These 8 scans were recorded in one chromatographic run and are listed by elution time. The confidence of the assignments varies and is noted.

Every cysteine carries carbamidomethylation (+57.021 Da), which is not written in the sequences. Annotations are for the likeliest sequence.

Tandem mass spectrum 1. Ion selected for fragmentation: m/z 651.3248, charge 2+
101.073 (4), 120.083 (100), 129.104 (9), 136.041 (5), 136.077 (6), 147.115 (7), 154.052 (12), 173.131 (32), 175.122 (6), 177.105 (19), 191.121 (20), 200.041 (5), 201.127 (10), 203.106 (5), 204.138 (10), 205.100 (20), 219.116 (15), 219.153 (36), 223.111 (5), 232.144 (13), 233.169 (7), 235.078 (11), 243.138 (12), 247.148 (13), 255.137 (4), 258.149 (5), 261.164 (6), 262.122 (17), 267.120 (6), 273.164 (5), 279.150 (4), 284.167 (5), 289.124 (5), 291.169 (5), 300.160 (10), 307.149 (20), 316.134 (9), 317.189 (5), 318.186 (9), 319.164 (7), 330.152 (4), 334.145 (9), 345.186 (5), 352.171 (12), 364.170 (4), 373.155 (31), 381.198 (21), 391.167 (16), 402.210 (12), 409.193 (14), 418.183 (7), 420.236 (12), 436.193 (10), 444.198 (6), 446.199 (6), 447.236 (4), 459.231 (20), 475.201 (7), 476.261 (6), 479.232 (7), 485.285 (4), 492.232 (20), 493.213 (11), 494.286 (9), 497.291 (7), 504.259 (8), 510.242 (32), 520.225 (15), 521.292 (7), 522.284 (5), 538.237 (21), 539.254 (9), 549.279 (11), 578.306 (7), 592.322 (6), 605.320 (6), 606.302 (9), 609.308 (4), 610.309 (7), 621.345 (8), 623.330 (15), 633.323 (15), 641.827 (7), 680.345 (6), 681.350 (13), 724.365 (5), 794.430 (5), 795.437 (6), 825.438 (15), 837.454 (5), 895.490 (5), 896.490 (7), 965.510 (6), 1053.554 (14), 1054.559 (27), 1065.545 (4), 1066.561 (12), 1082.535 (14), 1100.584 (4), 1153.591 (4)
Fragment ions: y(1)-H2O at 129.104 | y(1) at 147.115 | y(2) at 204.138 | b(2) at 235.078 | y(3)-H2O at 273.164 | y(3) at 291.169 | y(5) at 479.232 | y(6) at 592.322
Top hit: SM[Oxidation]TGALMLGMSGK via the M+2 peak 60%; or SMTGALM[Oxidation]LGMSGK via the M+2 peak 5%
Same sequence; the site is what is uncertain.

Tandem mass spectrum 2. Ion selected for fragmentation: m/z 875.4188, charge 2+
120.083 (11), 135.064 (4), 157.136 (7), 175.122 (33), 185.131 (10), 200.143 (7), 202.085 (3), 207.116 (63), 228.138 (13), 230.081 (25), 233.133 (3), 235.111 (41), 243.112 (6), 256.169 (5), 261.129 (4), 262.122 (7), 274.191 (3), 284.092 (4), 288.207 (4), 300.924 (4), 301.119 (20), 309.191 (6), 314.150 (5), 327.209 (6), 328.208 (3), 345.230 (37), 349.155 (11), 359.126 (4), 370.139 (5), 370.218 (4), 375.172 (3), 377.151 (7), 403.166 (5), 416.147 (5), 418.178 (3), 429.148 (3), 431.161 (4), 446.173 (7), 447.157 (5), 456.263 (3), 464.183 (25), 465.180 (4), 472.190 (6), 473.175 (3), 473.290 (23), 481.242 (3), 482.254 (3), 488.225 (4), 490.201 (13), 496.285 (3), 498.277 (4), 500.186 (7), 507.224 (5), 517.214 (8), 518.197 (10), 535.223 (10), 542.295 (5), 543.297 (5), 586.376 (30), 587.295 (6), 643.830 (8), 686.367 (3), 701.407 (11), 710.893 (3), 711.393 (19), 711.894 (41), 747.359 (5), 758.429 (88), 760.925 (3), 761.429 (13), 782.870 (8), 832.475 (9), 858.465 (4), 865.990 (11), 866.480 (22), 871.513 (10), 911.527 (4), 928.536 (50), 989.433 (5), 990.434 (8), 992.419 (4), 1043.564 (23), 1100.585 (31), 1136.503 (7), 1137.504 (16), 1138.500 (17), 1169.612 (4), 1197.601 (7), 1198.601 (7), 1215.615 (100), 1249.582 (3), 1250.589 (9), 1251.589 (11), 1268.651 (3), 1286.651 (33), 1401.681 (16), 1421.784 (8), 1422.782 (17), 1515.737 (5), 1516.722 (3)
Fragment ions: immonium F at 120.083 | y(1) at 175.122 | internal ND-CO at 202.085 | a(2) at 207.116 | internal GIG at 228.138 | internal ND at 230.081 | b(2) at 235.111 | internal FN at 262.122 | y(2) at 288.207 | internal NDA at 301.119 | y(3) at 345.230 | b(3) at 349.155 | internal DAN[Deamidated]G at 359.126 | internal FND at 377.151 | internal NDAN[Deamidated] at 416.147 | b(4)-H2O at 446.173 | b(4)-NH3 at 447.157 | y(4)-NH3 at 456.263 | b(4) at 464.183 | y(4) at 473.290 | a(5) at 507.224 | b(5)-H2O at 517.214 | b(5)-NH3 at 518.197 | b(5) at 535.223 | y(5) at 586.376 | y(13) 2+ at 643.830 | y(6) at 701.407 | y(7) at 758.429 | y(8) at 871.513 | y(9) at 928.536 | b(10) at 992.419 | y(10) at 1043.564 | y(11) at 1100.585 | y(12)-H2O at 1197.601 | y(12)-H2O isotope at 1198.601 | y(12) at 1215.615 | y(13)-H2O at 1268.651 | y(13) at 1286.651 | y(14) at 1401.681 | y(15) at 1515.737
Top hit: SFNDAN[Deamidated]GDGIGDIQGIR 99%
PTMs: deamidation on N6
Share of listed intensity explained: 66%
From protein: Alpha,alpha-phosphotrehalase (treC, A0A1D2LT62)
Organism: Brochothrix thermosphacta

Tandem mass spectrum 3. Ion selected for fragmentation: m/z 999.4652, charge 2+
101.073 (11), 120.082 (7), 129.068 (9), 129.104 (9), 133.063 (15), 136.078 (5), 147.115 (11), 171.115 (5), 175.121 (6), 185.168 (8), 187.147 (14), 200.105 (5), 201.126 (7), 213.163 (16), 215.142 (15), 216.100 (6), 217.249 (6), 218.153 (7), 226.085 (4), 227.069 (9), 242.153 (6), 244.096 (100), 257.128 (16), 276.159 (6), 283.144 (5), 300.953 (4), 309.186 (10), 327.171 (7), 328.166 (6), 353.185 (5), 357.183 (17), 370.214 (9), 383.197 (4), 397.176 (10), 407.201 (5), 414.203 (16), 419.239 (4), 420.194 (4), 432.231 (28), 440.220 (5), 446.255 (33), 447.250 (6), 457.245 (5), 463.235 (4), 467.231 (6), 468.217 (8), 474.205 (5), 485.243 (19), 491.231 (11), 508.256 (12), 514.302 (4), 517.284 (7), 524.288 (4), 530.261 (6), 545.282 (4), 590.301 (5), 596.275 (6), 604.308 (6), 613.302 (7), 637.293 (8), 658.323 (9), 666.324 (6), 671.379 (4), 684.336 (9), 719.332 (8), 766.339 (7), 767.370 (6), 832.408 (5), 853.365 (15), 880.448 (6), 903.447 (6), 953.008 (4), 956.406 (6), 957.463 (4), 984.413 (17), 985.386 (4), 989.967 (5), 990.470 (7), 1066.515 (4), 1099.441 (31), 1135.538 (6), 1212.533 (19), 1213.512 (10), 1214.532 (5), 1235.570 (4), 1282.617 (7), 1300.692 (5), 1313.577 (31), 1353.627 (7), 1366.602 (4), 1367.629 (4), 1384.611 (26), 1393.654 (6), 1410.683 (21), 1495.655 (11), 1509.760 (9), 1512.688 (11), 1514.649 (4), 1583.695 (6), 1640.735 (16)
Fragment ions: immonium Q at 101.073 | internal GA at 129.068 | y(1)-H2O at 129.104 | y(1) at 147.115 | internal LG at 171.115 | internal TI-CO at 187.147 | internal AQ at 200.105 | internal TI at 215.142 | a(2) at 216.100 | b(2)-H2O at 226.085 | b(2)-NH3 at 227.069 | internal QL at 242.153 | b(2) at 244.096 | internal GAQ at 257.128 | y(2) at 276.159 | internal GAQA at 328.166 | b(3) at 357.183 | internal QLGA at 370.214 | b(4)-NH3 at 397.176 | y(3) at 407.201 | b(4) at 414.203 | a(5) at 457.245 | b(5)-H2O at 467.231 | b(5)-NH3 at 468.217 | b(5) at 485.243 | y(4) at 508.256 | b(6)-NH3 at 596.275 | b(6) at 613.302 | y(5) at 637.293 | b(7)-H2O at 666.324 | b(7) at 684.336 | y(6) at 766.339 | b(8)-H2O at 767.370 | y(7) at 853.365 | y(8) at 984.413 | y(9) at 1099.441 | y(10) at 1212.533 | y(11) at 1313.577 | y(12)-H2O at 1366.602 | y(12) at 1384.611 | y(13)-NH3 at 1495.655 | y(13) at 1512.688 | y(14) at 1583.695 | y(15) at 1640.735
Top hit: DQLGAQATIDMSEETMEK via the M+1 peak 99%
PTMs: none
Share of listed intensity explained: 59%
From protein: ABC transporter permease (BTBSAS_50134, A0A1D2LMK8)
Organism: Brochothrix thermosphacta

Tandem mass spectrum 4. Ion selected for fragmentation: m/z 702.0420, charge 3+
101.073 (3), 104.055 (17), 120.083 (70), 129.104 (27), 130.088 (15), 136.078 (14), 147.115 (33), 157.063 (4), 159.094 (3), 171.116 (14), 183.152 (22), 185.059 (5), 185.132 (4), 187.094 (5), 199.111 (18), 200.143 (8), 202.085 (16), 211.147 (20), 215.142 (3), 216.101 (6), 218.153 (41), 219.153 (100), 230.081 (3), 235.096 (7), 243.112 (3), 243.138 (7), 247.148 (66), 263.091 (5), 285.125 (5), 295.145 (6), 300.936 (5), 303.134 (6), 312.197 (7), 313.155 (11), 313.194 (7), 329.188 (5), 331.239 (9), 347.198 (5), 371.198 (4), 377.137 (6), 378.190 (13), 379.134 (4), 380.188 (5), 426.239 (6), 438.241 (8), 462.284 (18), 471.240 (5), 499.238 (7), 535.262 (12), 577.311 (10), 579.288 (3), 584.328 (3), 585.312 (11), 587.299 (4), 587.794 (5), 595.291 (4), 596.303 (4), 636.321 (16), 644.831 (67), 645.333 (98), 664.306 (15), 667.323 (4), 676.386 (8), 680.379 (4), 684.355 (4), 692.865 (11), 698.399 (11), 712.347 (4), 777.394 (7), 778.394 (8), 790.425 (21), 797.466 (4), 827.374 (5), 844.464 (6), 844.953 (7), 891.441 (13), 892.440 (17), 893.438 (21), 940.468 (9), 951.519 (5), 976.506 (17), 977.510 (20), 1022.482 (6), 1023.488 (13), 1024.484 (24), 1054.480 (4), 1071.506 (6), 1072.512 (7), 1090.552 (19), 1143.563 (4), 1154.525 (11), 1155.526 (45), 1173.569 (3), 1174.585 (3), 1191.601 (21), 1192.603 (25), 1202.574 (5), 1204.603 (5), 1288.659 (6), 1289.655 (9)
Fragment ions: immonium Q at 101.073 | immonium F at 120.083 | y(1)-H2O at 129.104 | y(1)-NH3 at 130.088 | immonium Y at 136.078 | y(1) at 147.115 | b(2)-NH3 at 185.059 | y(2)-H2O at 200.143 | b(2) at 202.085 | y(2) at 218.153 | b(3)-H2O at 285.125 | b(3) at 303.134 | y(4) at 438.241 | y(5) at 585.312 | y(6) at 698.399 | y(7) at 797.466 | y(16) 2+ at 951.519 | y(10) at 1204.603
Top hit: SNTINQLKEDYVLFGYAK via the M+1 peak 99%
PTMs: none
Share of listed intensity explained: 21%
From protein: ABC transporter permease (appB, A0A1D2LCJ2)
Organism: Brochothrix thermosphacta

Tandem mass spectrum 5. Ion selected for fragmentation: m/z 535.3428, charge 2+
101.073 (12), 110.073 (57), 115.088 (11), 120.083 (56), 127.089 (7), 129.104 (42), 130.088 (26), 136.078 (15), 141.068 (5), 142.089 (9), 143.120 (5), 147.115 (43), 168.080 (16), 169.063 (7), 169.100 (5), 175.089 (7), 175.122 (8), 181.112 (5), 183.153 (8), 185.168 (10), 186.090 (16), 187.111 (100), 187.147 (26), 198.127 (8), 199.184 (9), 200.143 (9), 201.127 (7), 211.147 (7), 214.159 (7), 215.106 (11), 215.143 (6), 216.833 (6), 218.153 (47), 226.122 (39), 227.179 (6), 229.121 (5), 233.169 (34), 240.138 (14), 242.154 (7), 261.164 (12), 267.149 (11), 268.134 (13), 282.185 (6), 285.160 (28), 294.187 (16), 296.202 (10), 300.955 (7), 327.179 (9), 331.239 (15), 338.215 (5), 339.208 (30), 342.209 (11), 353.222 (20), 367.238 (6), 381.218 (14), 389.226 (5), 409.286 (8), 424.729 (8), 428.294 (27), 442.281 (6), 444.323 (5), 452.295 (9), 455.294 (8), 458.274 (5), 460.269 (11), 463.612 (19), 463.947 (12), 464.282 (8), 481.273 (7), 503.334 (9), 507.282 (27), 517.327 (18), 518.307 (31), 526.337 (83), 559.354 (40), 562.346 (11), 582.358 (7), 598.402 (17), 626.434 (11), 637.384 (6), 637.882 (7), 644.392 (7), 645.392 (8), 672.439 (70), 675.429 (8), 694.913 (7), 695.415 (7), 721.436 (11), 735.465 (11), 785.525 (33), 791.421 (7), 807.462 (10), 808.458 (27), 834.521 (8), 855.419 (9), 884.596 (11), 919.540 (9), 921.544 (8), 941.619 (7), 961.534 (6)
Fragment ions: a(1) at 101.073 | y(1)-H2O at 129.104 | y(1)-NH3 at 130.088 | y(1) at 147.115 | b(2)-H2O at 168.080 | b(2)-NH3 at 169.063 | b(2) at 186.090 | y(2)-H2O at 200.143 | y(2)-NH3 at 201.127 | y(2) at 218.153 | b(3)-H2O at 267.149 | b(3)-NH3 at 268.134 | b(3) at 285.160 | y(3) at 331.239 | internal ILS[Formyl] at 342.209 | b(4)-NH3 at 381.218 | y(4) at 444.323 | internal ILS[Formyl]I at 455.294 | precursor-H2O 2+ at 526.337 | y(5) at 559.354 | y(6) at 672.439 | b(7)-H2O at 721.436 | y(7) at 785.525 | b(8)-H2O at 834.521 | y(8) at 884.596 | y(9) at 941.619
Top hit: QGVILS[Formyl]IIAK 90%
PTMs: formylation on S6
Share of listed intensity explained: 37%
From protein: Large ribosomal subunit protein uL24 (rplX, A0A1D2JVC5)
Organism: Brochothrix thermosphacta

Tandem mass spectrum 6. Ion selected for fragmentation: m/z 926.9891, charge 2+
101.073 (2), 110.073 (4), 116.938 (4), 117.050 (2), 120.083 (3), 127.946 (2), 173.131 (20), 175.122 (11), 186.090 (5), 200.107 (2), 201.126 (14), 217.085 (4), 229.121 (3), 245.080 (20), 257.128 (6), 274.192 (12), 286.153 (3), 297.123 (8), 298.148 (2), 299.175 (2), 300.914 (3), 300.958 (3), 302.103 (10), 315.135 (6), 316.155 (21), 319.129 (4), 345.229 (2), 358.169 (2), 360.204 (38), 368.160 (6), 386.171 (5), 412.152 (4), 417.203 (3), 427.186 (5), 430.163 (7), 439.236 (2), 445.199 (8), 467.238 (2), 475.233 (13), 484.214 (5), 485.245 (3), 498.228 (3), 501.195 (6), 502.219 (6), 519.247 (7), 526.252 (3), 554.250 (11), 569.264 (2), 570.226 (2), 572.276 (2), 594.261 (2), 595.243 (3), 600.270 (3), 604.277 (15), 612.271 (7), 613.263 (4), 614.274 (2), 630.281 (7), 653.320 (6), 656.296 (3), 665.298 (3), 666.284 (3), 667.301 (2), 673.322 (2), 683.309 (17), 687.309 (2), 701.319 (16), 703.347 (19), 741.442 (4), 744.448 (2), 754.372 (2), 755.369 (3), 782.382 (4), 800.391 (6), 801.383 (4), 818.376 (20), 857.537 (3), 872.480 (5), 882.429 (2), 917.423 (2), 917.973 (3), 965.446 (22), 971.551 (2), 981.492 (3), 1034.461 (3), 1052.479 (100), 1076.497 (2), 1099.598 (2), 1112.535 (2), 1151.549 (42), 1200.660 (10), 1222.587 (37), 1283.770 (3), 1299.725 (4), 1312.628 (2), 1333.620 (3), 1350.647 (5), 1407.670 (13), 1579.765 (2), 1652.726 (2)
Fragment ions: immonium Q at 101.073 | immonium H at 110.073 | y(1) at 175.122 | y(2) at 274.192 | a(5) at 526.252 | b(5) at 554.250 | b(6) at 653.320 | y(7) at 741.442 | b(7) at 754.372 | y(8) at 872.480 | b(8) at 882.429 | precursor-H2O 2+ at 917.973 | y(9) at 971.551 | b(9) at 981.492 | y(10) at 1099.598 | b(10) at 1112.535 | b(11)-H2O at 1151.549 | y(11) at 1200.660 | y(12) at 1299.725 | b(15) at 1579.765
Top hit: MT[Formyl]VGHVTQVMGPVVDVR 45%; or [Formyl]-MTVGHVTQVMGPVVDVR 25%
Same sequence; the site is what is uncertain.

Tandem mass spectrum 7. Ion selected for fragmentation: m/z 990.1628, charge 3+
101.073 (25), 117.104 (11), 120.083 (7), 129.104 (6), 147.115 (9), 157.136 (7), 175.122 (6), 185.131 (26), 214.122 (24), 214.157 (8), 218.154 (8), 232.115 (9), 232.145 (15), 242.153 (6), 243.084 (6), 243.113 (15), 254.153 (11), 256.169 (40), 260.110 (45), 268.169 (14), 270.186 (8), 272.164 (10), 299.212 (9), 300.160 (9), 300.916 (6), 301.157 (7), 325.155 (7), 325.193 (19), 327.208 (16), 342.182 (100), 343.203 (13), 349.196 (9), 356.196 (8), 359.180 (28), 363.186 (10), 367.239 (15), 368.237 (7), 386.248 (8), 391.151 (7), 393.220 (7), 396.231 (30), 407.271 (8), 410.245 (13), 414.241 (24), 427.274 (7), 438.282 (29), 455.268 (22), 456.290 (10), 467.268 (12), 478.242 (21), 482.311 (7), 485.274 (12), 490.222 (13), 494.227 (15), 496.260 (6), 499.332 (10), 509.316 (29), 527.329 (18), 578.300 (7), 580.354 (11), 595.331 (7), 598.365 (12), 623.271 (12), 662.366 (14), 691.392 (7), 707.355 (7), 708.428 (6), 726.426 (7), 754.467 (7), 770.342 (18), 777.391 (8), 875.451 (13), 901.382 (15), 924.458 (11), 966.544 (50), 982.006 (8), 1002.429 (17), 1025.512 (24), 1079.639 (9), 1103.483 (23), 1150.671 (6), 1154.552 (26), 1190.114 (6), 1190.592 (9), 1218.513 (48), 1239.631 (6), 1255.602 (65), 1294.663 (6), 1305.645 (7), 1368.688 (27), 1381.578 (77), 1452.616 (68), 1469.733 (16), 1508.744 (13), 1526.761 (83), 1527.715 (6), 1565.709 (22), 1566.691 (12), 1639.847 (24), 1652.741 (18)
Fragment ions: immonium Q at 101.073 | immonium F at 120.083 | y(1)-H2O at 129.104 | y(1) at 147.115 | a(2) at 232.115 | b(2) at 260.110 | b(3) at 359.180 | y(3) at 407.271 | b(4) at 490.222 | y(6) at 754.467 | y(8) at 966.544 | y(9) at 1079.639 | y(10) at 1150.671 | y(21) 2+ at 1239.631
Top hit: VCVMVNSLMHNQQM[Oxidation]EAIPDYLAFLK via the M+1 peak 60%; or VCVMVNSLM[Oxidation]HNQQMEAIPDYLAFLK via the M+1 peak 15%; or VCVMVNSLMHN[Deamidated]QQM[Oxidation]EAIPDYLAFLK 5%; or VCVMVN[Deamidated]SLMHNQQM[Oxidation]EAIPDYLAFLK 5%
From protein: Peptidase U32 (yrrN, A0A1D2L7X8)
Organism: Brochothrix thermosphacta

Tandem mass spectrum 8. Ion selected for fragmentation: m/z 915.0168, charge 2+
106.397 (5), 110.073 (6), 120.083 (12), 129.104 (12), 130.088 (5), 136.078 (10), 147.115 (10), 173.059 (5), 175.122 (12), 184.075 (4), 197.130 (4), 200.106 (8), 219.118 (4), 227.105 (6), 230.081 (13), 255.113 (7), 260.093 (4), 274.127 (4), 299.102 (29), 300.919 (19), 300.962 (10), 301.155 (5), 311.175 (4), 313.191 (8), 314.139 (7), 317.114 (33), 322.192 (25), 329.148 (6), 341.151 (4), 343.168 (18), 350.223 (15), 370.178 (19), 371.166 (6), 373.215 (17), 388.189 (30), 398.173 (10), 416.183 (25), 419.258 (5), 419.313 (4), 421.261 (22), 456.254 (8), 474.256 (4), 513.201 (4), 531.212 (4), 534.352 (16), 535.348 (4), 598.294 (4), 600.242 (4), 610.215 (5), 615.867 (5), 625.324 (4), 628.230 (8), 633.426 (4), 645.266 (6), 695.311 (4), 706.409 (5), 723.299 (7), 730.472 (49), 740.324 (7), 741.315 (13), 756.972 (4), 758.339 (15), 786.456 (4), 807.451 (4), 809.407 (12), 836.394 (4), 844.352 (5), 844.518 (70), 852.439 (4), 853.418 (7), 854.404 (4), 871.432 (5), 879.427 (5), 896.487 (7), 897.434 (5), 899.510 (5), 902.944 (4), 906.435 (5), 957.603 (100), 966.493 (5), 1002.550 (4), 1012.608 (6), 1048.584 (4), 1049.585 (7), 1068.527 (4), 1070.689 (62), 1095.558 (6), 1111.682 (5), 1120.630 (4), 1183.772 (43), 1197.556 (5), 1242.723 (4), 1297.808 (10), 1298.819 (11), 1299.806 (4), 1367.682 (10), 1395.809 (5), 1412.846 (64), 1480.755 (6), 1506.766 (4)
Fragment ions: y(1)-H2O at 129.104 | y(1)-NH3 at 130.088 | y(1) at 147.115 | b(2) at 200.106 | b(3) at 313.191 | y(3) at 373.215 | y(7) at 786.456 | y(8) at 899.510 | y(9) at 1012.608 | y(10) at 1111.682 | y(11) at 1242.723
Top hit: QAICIMVLLATQIPEK via the M+1 peak 25%

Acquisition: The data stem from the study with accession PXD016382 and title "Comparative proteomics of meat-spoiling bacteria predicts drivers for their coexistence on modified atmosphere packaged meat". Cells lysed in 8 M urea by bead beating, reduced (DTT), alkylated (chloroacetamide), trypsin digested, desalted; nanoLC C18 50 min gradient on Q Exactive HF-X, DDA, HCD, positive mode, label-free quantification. Recorded for this sample: material: bacterial cells; medium: meat simulation medium; time: exponential growth phase. Digestion was done with trypsin. Note that the data were acquired on Q Exactive HF-X with HCD fragmentation.